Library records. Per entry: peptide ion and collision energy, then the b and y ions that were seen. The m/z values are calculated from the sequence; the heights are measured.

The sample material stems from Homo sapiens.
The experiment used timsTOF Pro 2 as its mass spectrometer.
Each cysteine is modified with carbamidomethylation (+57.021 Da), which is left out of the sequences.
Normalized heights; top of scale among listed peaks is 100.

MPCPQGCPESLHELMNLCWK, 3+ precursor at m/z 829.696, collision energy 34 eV
333.192; I=85 = y2,
389.131; I=57 = b3,
493.223; I=16 = y3,
615.792; I=100 = y9++,
672.334; I=37 = y10++,
762.307; I=48 = b13++,
828.897; I=73 = y13++,
937.423; I=39 = y15++,
964.474; I=34 = y7,
997.933; I=38 = b17++,
1049.979; I=88 = y17++,
1057.390; I=55 = b9,
1093.517; I=63 = y8,
1230.576; I=29 = y9,
1257.506; I=38 = b11,
1430.692; I=14 = y11

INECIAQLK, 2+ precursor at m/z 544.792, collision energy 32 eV
357.177; I=100 = b3,
388.255; I=40 = y3,
459.293; I=77 = y4,
572.377; I=21 = y5,
630.292; I=36 = b5,
732.407; I=86 = y6,
829.387; I=17 = b7,
861.450; I=49 = y7,
942.471; I=15 = b8,
975.493; I=24 = y8

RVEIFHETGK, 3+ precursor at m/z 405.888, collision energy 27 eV
385.219; I=38 = b3,
391.719; I=68 = b6++,
416.222; I=32 = y7++,
434.225; I=40 = y4,
456.240; I=39 = b7++,
498.303; I=100 = b4,
571.283; I=52 = y5,
645.372; I=33 = b5,
718.352; I=31 = y6,
782.431; I=33 = b6

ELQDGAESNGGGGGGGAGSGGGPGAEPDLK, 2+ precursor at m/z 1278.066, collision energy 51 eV
375.224; I=55 = y3,
472.277; I=46 = y4,
601.319; I=37 = y5,
614.278; I=43 = b6,
672.356; I=66 = y6,
743.321; I=39 = b7,
826.430; I=85 = y8,
830.353; I=46 = b8,
883.452; I=54 = y9,
944.396; I=27 = b9,
997.495; I=25 = y11,
1141.548; I=100 = y13,
1611.736; I=40 = y21,
1615.658; I=63 = b20

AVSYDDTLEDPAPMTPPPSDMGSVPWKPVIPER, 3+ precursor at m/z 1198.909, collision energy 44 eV
561.327; I=100 = y9++,
710.420; I=48 = y6,
752.310; I=65 = b7,
995.017; I=49 = y18++,
1109.463; I=56 = b10,
1195.106; I=78 = y22++,
1243.632; I=53 = y23++,
1277.553; I=21 = b12,
1606.694; I=40 = b15

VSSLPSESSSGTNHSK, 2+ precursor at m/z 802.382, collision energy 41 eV
485.247; I=74 = y4,
730.348; I=44 = y7,
817.380; I=100 = y8,
904.412; I=72 = y9,
1120.487; I=56 = y11,
1217.539; I=68 = y12

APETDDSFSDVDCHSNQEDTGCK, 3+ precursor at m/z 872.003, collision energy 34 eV
465.213; I=45 = y4,
514.214; I=100 = b5,
668.256; I=68 = y11++,
709.282; I=59 = y6,
775.304; I=73 = y13++,
788.796; I=50 = b14++,
832.312; I=39 = b15++,
832.817; I=36 = y14++,
837.341; I=53 = y7,
863.342; I=33 = b8,
876.333; I=5 = y15++,
1017.885; I=33 = b18++,
1108.411; I=32 = y19++,
1158.934; I=29 = y20++,
1223.456; I=55 = y21++,
1279.496; I=42 = b12,
1450.532; I=34 = y12

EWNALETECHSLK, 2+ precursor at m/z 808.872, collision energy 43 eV
316.129; I=88 = b2,
430.172; I=64 = b3,
484.288; I=54 = y4,
501.209; I=38 = b4,
614.293; I=33 = b5,
644.318; I=65 = y5,
743.336; I=50 = b6,
773.361; I=72 = y6,
874.409; I=36 = y7,
1003.451; I=100 = y8,
1116.535; I=28 = y9,
1187.573; I=94 = y10,
1301.615; I=22 = y11

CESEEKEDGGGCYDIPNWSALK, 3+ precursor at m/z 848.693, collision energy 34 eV
418.266; I=58 = y4,
669.732; I=86 = b12++,
718.388; I=100 = y6,
808.777; I=63 = b14++,
815.441; I=56 = y7,
865.319; I=65 = b15++,
928.525; I=32 = y8,
1206.615; I=35 = y10,
1338.457; I=26 = b12

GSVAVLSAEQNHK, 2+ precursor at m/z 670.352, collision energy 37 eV
315.166; I=69 = b4,
414.235; I=91 = b5,
655.316; I=49 = y5,
726.353; I=41 = y6,
813.385; I=47 = y7,
926.469; I=100 = y8,
1025.537; I=56 = y9,
1096.575; I=21 = y10